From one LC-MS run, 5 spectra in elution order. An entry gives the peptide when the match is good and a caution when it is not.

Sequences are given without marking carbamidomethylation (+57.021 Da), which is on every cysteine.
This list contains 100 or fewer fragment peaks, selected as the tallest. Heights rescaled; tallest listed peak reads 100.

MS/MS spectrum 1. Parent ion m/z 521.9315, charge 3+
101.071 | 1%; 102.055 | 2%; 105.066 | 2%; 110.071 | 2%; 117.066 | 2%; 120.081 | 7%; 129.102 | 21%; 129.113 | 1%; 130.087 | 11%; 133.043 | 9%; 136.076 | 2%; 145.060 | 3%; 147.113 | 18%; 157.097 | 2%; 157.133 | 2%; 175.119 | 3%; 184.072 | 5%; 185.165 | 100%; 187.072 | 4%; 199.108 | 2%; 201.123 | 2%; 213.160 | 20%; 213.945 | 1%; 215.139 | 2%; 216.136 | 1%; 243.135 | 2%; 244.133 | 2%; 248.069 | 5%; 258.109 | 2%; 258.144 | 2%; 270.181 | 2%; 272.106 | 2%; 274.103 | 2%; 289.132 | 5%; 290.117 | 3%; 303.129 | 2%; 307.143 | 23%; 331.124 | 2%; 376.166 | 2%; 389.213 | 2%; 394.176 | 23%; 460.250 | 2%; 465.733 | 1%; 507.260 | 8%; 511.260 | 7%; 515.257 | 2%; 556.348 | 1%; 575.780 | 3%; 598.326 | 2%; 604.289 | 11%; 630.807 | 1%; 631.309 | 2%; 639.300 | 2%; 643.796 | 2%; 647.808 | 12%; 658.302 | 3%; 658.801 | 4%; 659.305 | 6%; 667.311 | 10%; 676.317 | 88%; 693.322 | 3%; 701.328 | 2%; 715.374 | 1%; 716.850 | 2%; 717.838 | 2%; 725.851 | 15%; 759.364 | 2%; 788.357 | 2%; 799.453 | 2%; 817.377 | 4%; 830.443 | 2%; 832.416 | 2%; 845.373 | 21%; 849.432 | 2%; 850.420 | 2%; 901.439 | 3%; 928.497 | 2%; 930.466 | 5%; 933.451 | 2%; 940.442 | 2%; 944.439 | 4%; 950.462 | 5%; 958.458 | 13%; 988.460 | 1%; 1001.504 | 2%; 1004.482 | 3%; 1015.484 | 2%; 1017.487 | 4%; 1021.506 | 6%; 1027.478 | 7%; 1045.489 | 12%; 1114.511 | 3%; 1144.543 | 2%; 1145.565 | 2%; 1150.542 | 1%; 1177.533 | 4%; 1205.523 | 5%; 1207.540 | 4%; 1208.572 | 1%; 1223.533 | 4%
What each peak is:
  147.113 y1 +K
  307.143 y2 +C
  394.176 y3 +S
  507.260 y4 +I
  693.322 y6 +GE
  849.432 y7 +R
  950.462 y8 +T
  1021.506 y9 +A
  511.260 y9²⁺
  1150.542 y10 +E
  575.780 y10²⁺
  604.289 y11²⁺ +G
  647.808 y12²⁺ +S
  676.317 y13²⁺ +G
  725.851 y14²⁺ +V
  213.160 b2 +LV
  270.181 b3 +G
  715.374 b8
  928.497 b10 +RG
  129.102 y1-H2O
  130.087 y1-NH3
  289.132 y2-H2O
  290.117 y2-NH3
  376.166 y3-H2O
  933.451 y8-NH3
  1004.482 y9-NH3
  639.300 y12-NH3²⁺
  667.311 y13-H2O²⁺
  716.850 y14-H2O²⁺
  185.165 a2
  117.066 internal GS-CO
  145.060 internal GS
  157.097 internal VG
  187.072 internal GE
  201.123 internal IS
  215.139 internal EI-CO
  243.135 internal EI
  248.069 internal SC
  258.109 internal GEA
  274.103 internal SGE
  331.124 internal GSGE
  102.055 Imm-E
  129.113 Imm-R
  133.043 Imm-C(cam)
Assignment: LVGSGEATRGEISCK
Reliability: moderate, 75%
Other contenders: something unlisted, very weak, 25%

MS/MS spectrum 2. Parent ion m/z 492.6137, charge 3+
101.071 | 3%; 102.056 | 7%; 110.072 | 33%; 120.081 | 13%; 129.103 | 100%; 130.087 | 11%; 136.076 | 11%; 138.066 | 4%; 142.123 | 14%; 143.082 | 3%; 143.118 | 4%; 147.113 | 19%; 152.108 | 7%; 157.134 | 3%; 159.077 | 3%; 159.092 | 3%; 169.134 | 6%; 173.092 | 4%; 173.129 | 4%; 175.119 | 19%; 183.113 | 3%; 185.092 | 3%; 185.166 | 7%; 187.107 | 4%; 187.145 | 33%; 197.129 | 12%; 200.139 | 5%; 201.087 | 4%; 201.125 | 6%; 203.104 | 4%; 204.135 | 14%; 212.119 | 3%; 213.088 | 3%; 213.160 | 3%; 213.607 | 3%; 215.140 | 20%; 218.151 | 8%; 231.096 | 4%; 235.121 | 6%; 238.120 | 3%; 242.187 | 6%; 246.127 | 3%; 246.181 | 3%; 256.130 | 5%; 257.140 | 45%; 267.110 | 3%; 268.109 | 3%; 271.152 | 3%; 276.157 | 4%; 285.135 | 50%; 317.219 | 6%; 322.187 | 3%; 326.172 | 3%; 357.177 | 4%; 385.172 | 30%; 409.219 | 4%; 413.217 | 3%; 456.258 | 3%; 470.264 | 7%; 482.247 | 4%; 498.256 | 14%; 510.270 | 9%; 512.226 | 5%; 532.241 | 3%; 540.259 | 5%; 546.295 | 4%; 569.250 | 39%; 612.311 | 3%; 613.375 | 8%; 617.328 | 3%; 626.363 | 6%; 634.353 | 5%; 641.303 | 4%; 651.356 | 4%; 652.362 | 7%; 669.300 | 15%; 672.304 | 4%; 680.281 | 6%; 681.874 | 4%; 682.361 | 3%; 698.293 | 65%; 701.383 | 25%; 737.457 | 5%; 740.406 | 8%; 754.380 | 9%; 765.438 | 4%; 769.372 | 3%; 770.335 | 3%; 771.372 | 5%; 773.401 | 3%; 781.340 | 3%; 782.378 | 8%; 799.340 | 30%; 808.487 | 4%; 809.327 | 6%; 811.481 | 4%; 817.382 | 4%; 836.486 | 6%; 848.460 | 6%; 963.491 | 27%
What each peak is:
  147.113 y1 +K
  276.157 y2 +E
  413.217 y3 +H
  510.270 y4 +P
  963.491 y8
  482.247 y8²⁺
  546.295 y9²⁺ +K
  681.874 y12²⁺ +TGL
  215.140 b2 +LT
  129.103 y1-H2O
  130.087 y1-NH3
  197.129 b2-H2O
  187.145 a2
  102.056 Imm-E
  110.072 Imm-H
Assignment: LTGLKPLENPHEK
Reliability: strong, 90%
Other contenders: none in contention
Elemental formula: C66H110N18O20; Monoisotopic mass: 1474.8144 Da; Explained intensity: 29%; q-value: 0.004; From protein: NADH dehydrogenase [ubiquinone] 1 alpha subcomplex subunit 5 (DPMN_179215, A0A9D4EGQ4); Termini: one end was not made by the enzyme

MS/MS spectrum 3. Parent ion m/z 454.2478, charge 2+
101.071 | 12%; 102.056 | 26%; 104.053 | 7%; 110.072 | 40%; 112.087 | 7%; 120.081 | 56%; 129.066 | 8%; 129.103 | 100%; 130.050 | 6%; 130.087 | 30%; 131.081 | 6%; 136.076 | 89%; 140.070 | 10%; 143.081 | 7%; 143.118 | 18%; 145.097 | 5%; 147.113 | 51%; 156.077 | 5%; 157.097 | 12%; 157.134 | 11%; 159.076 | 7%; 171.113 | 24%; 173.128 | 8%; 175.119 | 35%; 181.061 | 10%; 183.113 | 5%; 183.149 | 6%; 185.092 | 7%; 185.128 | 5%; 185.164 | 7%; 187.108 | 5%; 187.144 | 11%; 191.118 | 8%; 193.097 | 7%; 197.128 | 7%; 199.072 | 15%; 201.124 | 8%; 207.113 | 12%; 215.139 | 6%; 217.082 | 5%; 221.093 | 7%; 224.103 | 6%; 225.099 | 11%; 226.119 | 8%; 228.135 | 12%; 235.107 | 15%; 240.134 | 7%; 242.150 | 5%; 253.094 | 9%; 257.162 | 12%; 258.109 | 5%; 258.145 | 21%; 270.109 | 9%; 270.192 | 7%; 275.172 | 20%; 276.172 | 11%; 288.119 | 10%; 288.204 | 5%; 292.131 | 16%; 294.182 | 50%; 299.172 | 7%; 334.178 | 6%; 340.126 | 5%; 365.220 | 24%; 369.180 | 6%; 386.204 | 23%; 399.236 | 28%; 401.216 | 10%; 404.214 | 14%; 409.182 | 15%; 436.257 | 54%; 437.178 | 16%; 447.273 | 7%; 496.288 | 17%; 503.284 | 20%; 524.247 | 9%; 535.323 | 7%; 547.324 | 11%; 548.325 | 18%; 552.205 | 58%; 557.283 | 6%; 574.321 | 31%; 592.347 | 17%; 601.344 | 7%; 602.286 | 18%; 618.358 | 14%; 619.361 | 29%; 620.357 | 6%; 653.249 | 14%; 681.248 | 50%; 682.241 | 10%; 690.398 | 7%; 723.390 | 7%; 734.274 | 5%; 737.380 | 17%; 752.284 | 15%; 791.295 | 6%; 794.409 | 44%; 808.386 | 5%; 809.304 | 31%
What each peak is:
  147.113 y1 +K
  275.172 y2 +Q
  404.214 y3 +E
  503.284 y4 +V
  574.321 y5 +A
  737.380 y6 +Y
  794.409 y7 +G
  171.113 b2 +LG
  334.178 b3 +Y
  129.103 y1-H2O
  130.087 y1-NH3
  257.162 y2-H2O
  258.145 y2-NH3
  386.204 y3-H2O
  143.118 a2
  292.131 internal GYA
  101.071 Imm-Q
  102.056 Imm-E
  136.076 Imm-Y
Assignment: LGYAVEQK
Reliability: very strong, 99%
Other contenders: none in contention
Elemental formula: C41H66N10O13; Monoisotopic mass: 906.4811 Da; Explained intensity: 35%; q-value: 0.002; From protein: Calponin-homology (CH) domain-containing protein (DPMN_010357, A0A9D4S1G5); Termini: one end was not made by the enzyme

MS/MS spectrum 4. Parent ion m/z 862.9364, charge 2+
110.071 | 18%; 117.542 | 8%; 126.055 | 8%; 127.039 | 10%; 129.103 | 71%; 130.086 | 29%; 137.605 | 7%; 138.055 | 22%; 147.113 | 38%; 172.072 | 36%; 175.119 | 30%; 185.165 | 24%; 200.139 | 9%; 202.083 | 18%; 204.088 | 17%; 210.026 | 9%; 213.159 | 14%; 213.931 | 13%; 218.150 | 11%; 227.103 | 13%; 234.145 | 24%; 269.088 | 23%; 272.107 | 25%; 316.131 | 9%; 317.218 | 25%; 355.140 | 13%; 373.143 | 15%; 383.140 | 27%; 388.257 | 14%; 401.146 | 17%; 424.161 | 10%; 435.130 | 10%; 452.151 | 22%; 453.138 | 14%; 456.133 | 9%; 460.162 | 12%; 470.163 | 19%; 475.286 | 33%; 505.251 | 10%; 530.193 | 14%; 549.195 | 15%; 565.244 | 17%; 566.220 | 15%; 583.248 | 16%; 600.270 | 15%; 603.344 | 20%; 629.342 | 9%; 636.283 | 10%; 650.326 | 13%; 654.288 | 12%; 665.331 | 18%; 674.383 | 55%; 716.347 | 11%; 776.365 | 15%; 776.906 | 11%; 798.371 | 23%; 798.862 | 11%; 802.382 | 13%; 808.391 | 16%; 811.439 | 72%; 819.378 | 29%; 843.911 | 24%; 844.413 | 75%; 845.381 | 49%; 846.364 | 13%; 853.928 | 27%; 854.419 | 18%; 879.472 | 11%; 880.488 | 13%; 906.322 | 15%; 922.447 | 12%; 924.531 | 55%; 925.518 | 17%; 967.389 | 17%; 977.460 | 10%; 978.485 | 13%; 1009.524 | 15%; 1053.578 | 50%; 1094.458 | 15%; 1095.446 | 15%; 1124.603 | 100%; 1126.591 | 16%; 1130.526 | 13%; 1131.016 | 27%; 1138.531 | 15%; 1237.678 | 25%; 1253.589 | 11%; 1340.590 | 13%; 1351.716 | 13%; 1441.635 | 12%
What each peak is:
  147.113 y1 +K
  317.218 y3 +GL
  388.257 y4 +A
  475.286 y5 +S
  603.344 y6 +Q
  674.383 y7 +A
  811.439 y8 +H
  924.531 y9 +L
  1053.578 y10 +E
  1124.603 y11 +A
  1237.678 y12 +L
  1351.716 y13 +N
  776.906 y15²⁺ +NS
  172.072 b2 +GN
  373.143 b4 +NS
  600.270 b6 +NL
  129.103 y1-H2O
  130.086 y1-NH3
  269.088 b3-NH3
  355.140 b4-H2O
  470.163 b5-NH3
  583.248 b6-NH3
  654.288 b7-NH3
  853.928 precursor-NH3²⁺
  110.071 Imm-H
Assignment: GNNSNLAELHAQSAGLK with an M+1 precursor
Reliability: very strong, 99%
Other contenders: none in contention
Elemental formula: C71H118N24O26; Monoisotopic mass: 1722.8649 Da; Explained intensity: 43%; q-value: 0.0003; From protein: Acyl-coenzyme A oxidase (DPMN_128304, A0A9D4JVL9)

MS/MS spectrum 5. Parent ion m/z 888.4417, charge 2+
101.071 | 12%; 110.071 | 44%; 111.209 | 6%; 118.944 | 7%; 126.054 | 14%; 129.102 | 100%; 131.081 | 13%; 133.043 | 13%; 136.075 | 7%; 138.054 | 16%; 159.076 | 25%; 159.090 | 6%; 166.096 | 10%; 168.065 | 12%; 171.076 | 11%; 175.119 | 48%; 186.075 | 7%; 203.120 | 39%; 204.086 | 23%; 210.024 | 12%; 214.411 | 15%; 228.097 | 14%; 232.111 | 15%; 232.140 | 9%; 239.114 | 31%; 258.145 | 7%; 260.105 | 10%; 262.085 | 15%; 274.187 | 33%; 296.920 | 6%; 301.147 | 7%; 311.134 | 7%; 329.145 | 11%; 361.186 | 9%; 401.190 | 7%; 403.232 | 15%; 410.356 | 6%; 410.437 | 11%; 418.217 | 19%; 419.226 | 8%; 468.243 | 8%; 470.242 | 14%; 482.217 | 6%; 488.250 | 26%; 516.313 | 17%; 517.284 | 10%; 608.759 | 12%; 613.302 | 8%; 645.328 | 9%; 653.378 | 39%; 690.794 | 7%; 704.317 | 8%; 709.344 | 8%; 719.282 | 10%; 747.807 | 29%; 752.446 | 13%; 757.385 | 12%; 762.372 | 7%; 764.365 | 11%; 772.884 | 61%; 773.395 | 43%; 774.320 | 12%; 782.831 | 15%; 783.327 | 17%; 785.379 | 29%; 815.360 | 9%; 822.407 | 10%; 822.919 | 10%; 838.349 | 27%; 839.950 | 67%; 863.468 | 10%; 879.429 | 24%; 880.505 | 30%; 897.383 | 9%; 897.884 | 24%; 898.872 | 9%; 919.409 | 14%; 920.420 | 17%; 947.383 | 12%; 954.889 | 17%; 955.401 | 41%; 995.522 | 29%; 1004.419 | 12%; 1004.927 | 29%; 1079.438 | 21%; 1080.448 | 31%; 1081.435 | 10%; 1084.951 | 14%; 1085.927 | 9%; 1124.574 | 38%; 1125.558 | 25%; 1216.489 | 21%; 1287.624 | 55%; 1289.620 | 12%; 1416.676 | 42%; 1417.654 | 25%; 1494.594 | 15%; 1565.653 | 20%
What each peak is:
  175.119 y1 +R
  274.187 y2 +V
  403.232 y3 +E
  516.313 y4 +L
  653.378 y5 +H
  752.446 y6 +V
  880.505 y7 +Q
  995.522 y8 +D
  1124.574 y9 +E
  1287.624 y10 +Y
  1416.676 y11 +E
  772.884 y12²⁺ +K
  822.407 y13²⁺ +V
  488.250 b4
  863.468 y7-NH3
  764.365 y12-NH3²⁺
  470.242 b4-H2O
  203.120 a2
  879.429 precursor-NH3²⁺
  101.071 Imm-Q
  110.071 Imm-H
  136.075 Imm-Y
Assignment: MVKEYEDQVHLEVR with an M+1 precursor
Reliability: very strong, 99%
Other contenders: none in contention
Elemental formula: C77H123N21O25S; Monoisotopic mass: 1773.8720 Da; Explained intensity: 33%; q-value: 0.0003; From protein: K Homology domain-containing protein (DPMN_129122, A0A9D4H8G3)

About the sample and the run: The sample analysed here came from Dreissena rostriformis bugensis. Conditions of this sample: material: digestive gland. Proteins were digested with trypsin. The measurements were made on Q Exactive HF-X.